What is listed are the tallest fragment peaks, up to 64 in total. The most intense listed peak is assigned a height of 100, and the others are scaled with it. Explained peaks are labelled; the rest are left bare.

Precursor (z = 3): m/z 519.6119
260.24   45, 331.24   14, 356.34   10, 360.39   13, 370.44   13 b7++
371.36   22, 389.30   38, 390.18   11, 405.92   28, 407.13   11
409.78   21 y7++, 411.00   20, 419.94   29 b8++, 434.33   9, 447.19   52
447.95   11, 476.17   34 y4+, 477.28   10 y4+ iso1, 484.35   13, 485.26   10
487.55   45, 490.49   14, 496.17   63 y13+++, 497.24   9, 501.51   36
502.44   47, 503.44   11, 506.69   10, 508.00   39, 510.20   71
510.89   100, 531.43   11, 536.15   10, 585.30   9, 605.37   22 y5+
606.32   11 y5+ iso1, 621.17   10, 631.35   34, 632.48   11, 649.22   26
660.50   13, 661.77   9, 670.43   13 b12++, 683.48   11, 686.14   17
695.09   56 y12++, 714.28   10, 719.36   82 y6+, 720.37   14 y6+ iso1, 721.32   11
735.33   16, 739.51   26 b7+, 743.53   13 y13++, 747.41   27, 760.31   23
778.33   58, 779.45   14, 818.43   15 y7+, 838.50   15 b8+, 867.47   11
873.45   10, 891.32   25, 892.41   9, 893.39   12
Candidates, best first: {"APTKVEIVNEEEAK": "almost certain"}
Theoretical neutral mass: 1555.8094 Da
Error: +2.9 ppm
Bond coverage: 7 of 13
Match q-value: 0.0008
Neutral mass: 1555.814 Da

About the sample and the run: Taxon: Magallana gigas. Conditions of this sample: material: gill mitochondria. Peptides were produced with trypsin as the protease. Fragmentation was done with CID. Fragment masses are of low resolution, good to about 0.5 m/z.